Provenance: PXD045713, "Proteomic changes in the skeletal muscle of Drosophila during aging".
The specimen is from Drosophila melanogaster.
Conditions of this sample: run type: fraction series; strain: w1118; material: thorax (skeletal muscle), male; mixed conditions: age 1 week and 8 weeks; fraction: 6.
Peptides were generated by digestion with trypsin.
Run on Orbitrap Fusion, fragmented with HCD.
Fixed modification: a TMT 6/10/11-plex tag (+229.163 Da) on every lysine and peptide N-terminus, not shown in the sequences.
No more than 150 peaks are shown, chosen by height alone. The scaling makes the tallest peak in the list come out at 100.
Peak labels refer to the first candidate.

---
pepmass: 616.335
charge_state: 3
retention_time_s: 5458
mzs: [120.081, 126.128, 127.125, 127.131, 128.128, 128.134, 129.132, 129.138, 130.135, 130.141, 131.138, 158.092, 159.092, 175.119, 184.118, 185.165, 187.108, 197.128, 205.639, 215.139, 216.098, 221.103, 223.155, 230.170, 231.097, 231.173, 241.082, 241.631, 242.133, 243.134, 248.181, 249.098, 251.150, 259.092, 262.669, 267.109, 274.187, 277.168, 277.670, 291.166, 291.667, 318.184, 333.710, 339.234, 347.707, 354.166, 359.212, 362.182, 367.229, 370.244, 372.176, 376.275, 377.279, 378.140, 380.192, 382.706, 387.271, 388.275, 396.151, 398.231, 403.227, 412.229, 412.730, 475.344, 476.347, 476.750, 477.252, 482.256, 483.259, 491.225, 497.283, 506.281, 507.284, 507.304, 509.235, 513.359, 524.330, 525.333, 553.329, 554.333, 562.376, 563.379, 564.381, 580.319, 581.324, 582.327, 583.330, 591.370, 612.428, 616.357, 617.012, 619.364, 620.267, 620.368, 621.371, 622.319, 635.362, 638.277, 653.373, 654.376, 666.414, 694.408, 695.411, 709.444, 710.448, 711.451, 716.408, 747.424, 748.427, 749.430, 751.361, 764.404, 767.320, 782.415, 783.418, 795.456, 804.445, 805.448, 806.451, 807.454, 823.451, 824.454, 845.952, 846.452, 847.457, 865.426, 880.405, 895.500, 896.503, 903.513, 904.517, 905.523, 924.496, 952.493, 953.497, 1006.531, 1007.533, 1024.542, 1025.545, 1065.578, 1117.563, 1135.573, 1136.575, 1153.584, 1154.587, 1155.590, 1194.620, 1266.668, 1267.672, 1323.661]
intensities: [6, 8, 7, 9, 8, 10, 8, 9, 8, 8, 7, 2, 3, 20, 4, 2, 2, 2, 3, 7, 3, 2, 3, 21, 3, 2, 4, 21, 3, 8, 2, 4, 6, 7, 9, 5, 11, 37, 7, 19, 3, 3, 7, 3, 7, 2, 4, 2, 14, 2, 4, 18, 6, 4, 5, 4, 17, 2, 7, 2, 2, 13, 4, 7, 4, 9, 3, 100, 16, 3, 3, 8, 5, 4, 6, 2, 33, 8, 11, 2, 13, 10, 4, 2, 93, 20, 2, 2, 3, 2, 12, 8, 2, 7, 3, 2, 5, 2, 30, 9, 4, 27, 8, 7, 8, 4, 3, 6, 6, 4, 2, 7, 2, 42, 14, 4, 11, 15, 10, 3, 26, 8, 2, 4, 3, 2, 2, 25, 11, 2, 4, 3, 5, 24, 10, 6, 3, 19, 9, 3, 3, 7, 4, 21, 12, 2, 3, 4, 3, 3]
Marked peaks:
y1	175.12
y2	274.19
y3	387.27
y4	524.33
y4²⁺	262.67
y5	653.37
y6	782.42
y7	895.50
y8	1024.54
y9	1153.58
y10	1266.67
b1	367.23
b1²⁺	184.12
b2	482.26
b2²⁺	241.63
b3	581.32
b3²⁺	291.17
b4	694.41
b4²⁺	347.71
b5	823.45
b5²⁺	412.23
b6	952.49
b6²⁺	476.75
b7	1065.58
b8	1194.62
b9	1323.66
y1-NH3	158.09
y3-NH3	370.24
y4-NH3	507.30
y5-H2O	635.36
y5-H2O²⁺	318.18
y6-H2O	764.40
y6-H2O²⁺	382.71
y8-H2O	1006.53
y9-H2O	1135.57
b5-H2O²⁺	403.23
a1	339.23
a3	553.33
a4	666.41
a5	795.46
a6	924.50
internal-IE-CO	215.14
internal-HL-CO	223.16
internal-EE-CO	231.10
internal-EE-H2O	241.08
internal-IE	243.13
internal-EH-H2O	249.10
internal-HL	251.15
internal-EE	259.09
internal-EH	267.11
internal-IEE-H2O	354.17
internal-EHL-H2O	362.18
internal-IEE	372.18
internal-EEH-H2O	378.14
internal-EHL	380.19
internal-EEH	396.15
internal-LEEH	509.24
intact tag	230.17
reporter	126.13
reporter	127.13
reporter	127.13
reporter	128.13
reporter	128.13
reporter	129.13
reporter	129.14
reporter	130.14
reporter	130.14
reporter	131.14
intact tag isotope	231.17
b2²⁺ isotope	242.13
b3²⁺ isotope	291.67
y3 isotope	388.28
b5²⁺ isotope	412.73
b6²⁺ isotope	477.25
b2 isotope	483.26
y4 isotope	525.33
a3 isotope	554.33
b3 isotope	582.33
b3 2nd isotope	583.33
y5 isotope	654.38
b4 isotope	695.41
y6 isotope	783.42
b5 isotope	824.45
y7 isotope	896.50
b6 isotope	953.50
y8-H2O isotope	1007.53
y8 isotope	1025.55
y9-H2O isotope	1136.58
y9 isotope	1154.59
y9 2nd isotope	1155.59
y10 isotope	1267.67
Top hit: HDVIEELEEHLVR
Confidence: 0.99
Modified residues: only the fixed ones; From protein: Z band alternatively spliced PDZ-motif protein 67, isoform G (Zasp67, Q9VT49); Measured neutral mass: 1845.983 Da; Stretches of unproven order: none